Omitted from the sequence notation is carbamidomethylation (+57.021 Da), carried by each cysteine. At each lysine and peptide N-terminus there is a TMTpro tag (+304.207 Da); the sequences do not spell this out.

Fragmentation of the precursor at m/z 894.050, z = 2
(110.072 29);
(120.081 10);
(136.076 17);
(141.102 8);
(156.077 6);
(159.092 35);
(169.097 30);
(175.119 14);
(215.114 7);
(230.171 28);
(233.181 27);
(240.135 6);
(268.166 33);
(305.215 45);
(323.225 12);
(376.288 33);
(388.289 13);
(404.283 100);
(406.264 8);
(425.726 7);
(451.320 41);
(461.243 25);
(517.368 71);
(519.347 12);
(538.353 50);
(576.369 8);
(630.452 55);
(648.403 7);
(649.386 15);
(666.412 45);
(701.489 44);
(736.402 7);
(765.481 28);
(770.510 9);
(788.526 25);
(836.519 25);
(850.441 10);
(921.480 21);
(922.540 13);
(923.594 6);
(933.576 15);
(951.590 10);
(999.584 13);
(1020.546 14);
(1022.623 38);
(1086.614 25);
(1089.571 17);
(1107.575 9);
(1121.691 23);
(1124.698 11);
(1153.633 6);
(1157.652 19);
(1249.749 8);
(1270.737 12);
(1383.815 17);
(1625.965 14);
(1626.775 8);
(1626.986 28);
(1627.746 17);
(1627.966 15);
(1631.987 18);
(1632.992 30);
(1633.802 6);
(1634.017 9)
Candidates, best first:
  VLLASYAVQSK, probability 99%
Calculated mass: 1786.0850 Da
Intensity explained: 58%
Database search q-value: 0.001
From protein: Moesin (MSN, P26038)
Location: 123-133
Species: Homo sapiens
Precursor neutral mass: 1786.085 Da
Peptide ends: one end was not made by the enzyme
Peak identities:
* 451.320 = y1
* 538.353 = y2
* 666.412 = y3
* 765.481 = y4
* 836.519 = y5
* 999.584 = y6
* 1086.614 = y7
* 1157.652 = y8
* 1270.737 = y9
* 1383.815 = y10
* 404.283 = b1
* 517.368 = b2
* 630.452 = b3
* 701.489 = b4
* 788.526 = b5
* 951.590 = b6
* 1022.623 = b7
* 1121.691 = b8
* 1249.749 = b9
* 648.403 = y3-H2O
* 649.386 = y3-NH3
* 770.510 = b5-H2O
* 933.576 = b6-H2O
* 376.288 = a1
* 923.594 = a6
* 136.076 = Imm-Y
* 305.215 = intact tag

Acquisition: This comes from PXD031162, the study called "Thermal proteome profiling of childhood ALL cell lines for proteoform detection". Material from Homo sapiens was analysed. Sample conditions: material: cells; health: childhood B cell precursor acute lymphoblastic leukemia; extract: soluble protein after heat treatment; fraction: 55. Proteins were proteolysed with trypsin. Which instrument and fragmentation? Q Exactive HF and HCD.